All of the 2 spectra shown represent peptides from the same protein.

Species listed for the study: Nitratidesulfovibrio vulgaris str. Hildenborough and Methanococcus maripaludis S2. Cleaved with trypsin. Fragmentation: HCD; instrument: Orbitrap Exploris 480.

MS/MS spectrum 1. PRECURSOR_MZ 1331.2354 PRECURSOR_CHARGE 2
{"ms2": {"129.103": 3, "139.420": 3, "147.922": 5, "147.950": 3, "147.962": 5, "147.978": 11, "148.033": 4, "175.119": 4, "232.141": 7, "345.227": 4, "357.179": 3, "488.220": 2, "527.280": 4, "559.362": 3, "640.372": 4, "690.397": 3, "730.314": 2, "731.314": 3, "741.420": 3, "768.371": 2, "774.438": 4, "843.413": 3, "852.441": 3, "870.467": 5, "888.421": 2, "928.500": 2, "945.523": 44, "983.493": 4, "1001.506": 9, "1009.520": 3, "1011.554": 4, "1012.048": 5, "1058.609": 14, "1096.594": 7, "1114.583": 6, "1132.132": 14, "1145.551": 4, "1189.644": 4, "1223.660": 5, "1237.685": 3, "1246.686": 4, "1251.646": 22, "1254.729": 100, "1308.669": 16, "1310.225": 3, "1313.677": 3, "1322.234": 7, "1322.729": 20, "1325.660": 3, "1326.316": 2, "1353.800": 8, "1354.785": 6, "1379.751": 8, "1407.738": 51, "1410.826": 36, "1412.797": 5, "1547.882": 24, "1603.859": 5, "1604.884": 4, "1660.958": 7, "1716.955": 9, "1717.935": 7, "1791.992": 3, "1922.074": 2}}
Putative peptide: GLLDAGLTEMLHGVPVLPGTMTLIGR (prob. 0.99)
Interpreted peaks:
1254.729	y12
1407.738	b14
945.523	y9
1410.826	y14
1547.882	y15
1251.646	b12
1322.729	parent-NH3(2+)
1308.669	b13
1058.609	y10
1132.132	y22(2+)
1716.955	b17
1001.506	b10
1379.751	a14
1353.800	y13
1660.958	y16
1322.234	parent-H2O(2+)
232.141	y2
1096.594	y21(2+)
1114.583	b11
1012.048	y19(2+)+i
1603.859	b16
1223.660	a12
870.467	b9
1189.644	y23(2+)
527.280	b6
640.372	b7
175.119	y1
1011.554	y19(2+)
983.493	b10-H2O
774.438	y15(2+)
345.227	y3
1791.992	y17
852.441	b9-H2O
1237.685	y12-NH3
357.179	int(LDAG)
559.362	y5
690.397	y6
741.420	b8
928.500	y9-NH3
488.220	int(PGTMT)

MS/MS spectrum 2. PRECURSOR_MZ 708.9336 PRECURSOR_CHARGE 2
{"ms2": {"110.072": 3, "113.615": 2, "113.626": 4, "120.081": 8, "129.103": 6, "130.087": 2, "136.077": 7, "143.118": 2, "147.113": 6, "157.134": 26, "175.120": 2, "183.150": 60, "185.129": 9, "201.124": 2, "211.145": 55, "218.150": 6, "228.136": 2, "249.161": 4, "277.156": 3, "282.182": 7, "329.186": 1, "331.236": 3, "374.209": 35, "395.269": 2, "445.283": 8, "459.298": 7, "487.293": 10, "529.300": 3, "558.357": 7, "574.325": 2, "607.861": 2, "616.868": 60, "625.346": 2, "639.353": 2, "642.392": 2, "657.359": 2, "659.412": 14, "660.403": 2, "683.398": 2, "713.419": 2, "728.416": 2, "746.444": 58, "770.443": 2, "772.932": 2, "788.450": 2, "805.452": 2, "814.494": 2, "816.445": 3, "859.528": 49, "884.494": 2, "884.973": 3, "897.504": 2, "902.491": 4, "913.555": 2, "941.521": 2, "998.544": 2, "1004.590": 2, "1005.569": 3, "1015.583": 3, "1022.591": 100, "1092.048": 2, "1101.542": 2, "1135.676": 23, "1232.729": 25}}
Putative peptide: AIPLYLSTLNLAK (prob. 0.99)
Interpreted peaks:
1022.591	y9
616.868	y11(2+)
183.150	int(IP-CO)
746.444	y7
211.145	int(IP)
859.528	y8
374.209	int(PLY)
157.134	a2
1232.729	y11
1135.676	y10
659.412	y6
487.293	int(IPLY)
185.129	b2
445.283	y4
282.182	b3
136.077	imm. Y
129.103	y1-H2O
147.113	y1
218.150	y2
249.161	int(LY-CO)
277.156	int(LY)
331.236	y3
1005.569	y9-NH3
574.325	int(PLYLS)
607.861	y11-H2O(2+)
130.087	y1-NH3
201.124	y2-NH3
395.269	b4
1004.590	y9-H2O
228.136	int(LN)
329.186	int(TLN)

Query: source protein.
Tungsten formylmethanofuran dehydrogenase family protein/molybdopterin binding protein (DVU_0175, Q72FN8, Nitratidesulfovibrio vulgaris).

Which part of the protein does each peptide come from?
AIPLYLSTLNLAK (343-355), GLLDAGLTEMLHGVPVLPGTMTLIGR (454-479).

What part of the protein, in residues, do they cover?
The sequence coverage is 39 of 543 residues, equal to 7%.